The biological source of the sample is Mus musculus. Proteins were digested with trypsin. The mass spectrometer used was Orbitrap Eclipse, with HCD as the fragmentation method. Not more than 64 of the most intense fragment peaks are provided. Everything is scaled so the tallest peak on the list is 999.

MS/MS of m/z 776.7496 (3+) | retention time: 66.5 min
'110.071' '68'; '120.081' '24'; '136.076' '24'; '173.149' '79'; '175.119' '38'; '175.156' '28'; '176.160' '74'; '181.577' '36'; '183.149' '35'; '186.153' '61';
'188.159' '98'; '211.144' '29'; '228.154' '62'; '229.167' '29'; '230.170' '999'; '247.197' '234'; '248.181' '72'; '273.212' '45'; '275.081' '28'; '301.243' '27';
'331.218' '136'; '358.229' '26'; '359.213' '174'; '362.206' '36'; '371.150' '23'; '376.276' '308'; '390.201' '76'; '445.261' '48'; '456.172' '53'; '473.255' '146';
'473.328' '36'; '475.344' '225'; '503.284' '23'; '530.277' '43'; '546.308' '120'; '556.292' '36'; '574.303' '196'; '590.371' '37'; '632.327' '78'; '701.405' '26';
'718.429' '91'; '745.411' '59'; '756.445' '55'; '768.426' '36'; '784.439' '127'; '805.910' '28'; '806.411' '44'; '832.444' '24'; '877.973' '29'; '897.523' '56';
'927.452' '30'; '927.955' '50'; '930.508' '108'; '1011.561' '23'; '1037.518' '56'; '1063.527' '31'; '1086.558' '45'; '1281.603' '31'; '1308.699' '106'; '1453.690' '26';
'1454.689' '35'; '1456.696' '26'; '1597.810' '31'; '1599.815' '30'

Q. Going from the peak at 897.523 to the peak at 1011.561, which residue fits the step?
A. Between the peaks lies a gap of 114.038, matching asparagine (N), for which the residue mass is 114.043.

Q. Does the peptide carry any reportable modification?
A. Modified: yes (a TMT 6/10/11-plex tag on the N-terminus, carbamidomethylation on C8 and a TMT 6/10/11-plex tag on K16).

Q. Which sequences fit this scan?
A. [TMT6plex]-ENTPLLNC[Carbamidomethyl]ARPDQDVK[TMT6plex]
Conf.: high

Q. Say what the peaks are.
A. cleaved tag = 230.170; a1 = 331.218; b1 = 359.213; y1 = 376.276; a2 = 445.261; int. PDQD = 456.172; b2 = 473.255; y2 = 475.344; a3 = 546.308; b3-H2O = 556.292; b3 = 574.303; y3 = 590.371; y4-NH3 = 701.405; y4 = 718.429; a5 = 756.445; b5 = 784.439; b12²⁺ = 805.910; b12²⁺+i = 806.411; y13²⁺ = 877.973; b6 = 897.523; b14²⁺ = 927.452; b14²⁺+i = 927.955; y6 = 930.508; b7 = 1011.561

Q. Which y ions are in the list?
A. y1, y2, y3, y4, y6 and y13.

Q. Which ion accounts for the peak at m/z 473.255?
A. The ion observed at m/z 473.255 is b2. It represents the first 2 residues (EN), charge 1+.

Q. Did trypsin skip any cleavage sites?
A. There are none.

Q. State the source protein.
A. Ephrin-B2 (Efnb2, P52800), residues 97 to 112.